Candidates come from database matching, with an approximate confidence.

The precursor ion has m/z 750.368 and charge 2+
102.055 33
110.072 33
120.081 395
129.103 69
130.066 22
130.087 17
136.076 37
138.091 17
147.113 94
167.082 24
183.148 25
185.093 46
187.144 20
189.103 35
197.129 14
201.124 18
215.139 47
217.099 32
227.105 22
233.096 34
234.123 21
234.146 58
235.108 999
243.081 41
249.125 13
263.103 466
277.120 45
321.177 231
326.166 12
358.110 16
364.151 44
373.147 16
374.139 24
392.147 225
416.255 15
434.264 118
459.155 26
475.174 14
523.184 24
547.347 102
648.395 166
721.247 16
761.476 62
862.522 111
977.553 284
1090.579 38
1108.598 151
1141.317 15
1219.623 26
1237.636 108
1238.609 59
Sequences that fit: {"N(deam)FEMDTLTLLSSK": "very high"}
Elemental formula: C65H106N14O24S | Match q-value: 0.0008 | Species: Bacillus subtilis
Fragment matches: a(2) (235.108) | b(2) (263.103) | immonium F (120.081) | y(9) (977.553) | y(3) (321.177) | b(3) (392.147) | y(6) (648.395) | y(10) (1108.598) | y(4) (434.264) | y(8) (862.522) | y(11) (1237.636) | y(5) (547.347) | y(1) (147.113) | y(1)-H2O (129.103) | y(7) (761.476) | y(2) (234.146) | TL internal (215.139) | FE internal (277.120) | a(3) (364.151) | y(10)-H2O (1090.579) | immonium E (102.055) | y(11)-H2O (1219.623) | b(3)-H2O (374.139) | b(4) (523.184) | TL-CO internal (187.144) | LS internal (201.124) | y(1)-NH3 (130.087) | b(6)-H2O (721.247) | y(4)-H2O (416.255) | TL-H2O internal (197.129) | FE-CO internal (249.125)

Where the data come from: Organism: Bacillus subtilis subsp. subtilis str. 168. Experimental condition: strain: 168. Protein cleavage by trypsin. Tandem mass spectra were obtained on Q Exactive.